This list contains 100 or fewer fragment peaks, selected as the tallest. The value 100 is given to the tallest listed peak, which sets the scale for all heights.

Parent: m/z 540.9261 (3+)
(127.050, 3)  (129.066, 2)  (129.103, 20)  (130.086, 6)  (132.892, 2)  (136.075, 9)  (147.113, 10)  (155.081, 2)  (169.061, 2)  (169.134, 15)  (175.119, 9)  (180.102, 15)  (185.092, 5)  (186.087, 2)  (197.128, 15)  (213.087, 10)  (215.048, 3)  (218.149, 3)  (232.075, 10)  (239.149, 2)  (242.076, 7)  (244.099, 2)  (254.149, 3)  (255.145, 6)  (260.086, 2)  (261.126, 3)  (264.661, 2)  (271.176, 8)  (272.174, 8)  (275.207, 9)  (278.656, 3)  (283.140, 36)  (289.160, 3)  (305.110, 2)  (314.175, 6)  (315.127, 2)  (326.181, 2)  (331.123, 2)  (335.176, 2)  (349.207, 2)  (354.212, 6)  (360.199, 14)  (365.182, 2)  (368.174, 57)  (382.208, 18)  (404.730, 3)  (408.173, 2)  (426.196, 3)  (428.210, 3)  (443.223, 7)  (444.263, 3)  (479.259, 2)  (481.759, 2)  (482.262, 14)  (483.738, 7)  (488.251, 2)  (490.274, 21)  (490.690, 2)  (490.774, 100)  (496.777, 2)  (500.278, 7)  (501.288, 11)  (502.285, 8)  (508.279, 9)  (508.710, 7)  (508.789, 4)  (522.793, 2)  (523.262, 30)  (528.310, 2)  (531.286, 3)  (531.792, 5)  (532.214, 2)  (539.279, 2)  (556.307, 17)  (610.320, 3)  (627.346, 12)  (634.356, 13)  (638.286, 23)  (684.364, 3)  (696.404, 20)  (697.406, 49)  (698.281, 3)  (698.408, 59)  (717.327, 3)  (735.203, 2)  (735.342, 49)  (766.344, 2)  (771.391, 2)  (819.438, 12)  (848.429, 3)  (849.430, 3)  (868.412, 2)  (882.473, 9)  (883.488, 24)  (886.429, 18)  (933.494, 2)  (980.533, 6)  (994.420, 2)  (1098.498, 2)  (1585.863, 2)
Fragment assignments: {"136.075": "Y immonium", "175.119": "y(1)+", "242.076": "int GSD-H2O", "260.086": "int GSD", "278.656": "b(5)++", "289.160": "y(2)+", "314.175": "b(6)++", "315.127": "int ADQ", "331.123": "int AGSD", "360.199": "y(3)+", "368.174": "y(6)++", "426.196": "b(4)-NH3+", "428.210": "int ADQL", "443.223": "b(4)+", "523.262": "y(4)+", "528.310": "a(5)+", "539.279": "b(5)-NH3+", "556.307": "b(5)+", "610.320": "b(6)-NH3+", "627.346": "b(6)+", "638.286": "y(5)+", "684.364": "b(7)+", "717.327": "y(6)-H2O+", "735.342": "y(6)+", "771.391": "b(8)+", "868.412": "b(9)-H2O+", "886.429": "b(9)+", "994.420": "y(9)+", "1098.498": "b(11)+"}
Top candidate: KADQLAGSDPDYANR
Estimated probability: 99%
Formula: C67H105N21O26
Error: +1.5 ppm
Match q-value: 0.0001
Species: Psylliodes chrysocephalus
Residues the ladder does not order: K1-Q4

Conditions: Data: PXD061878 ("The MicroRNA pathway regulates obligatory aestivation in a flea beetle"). The sample under study is from Psylliodes chrysocephalus. Recorded for this sample: material: whole body, adult females (pool of 4). Enzyme: trypsin. Recorded with HCD fragmentation (instrument: Q Exactive).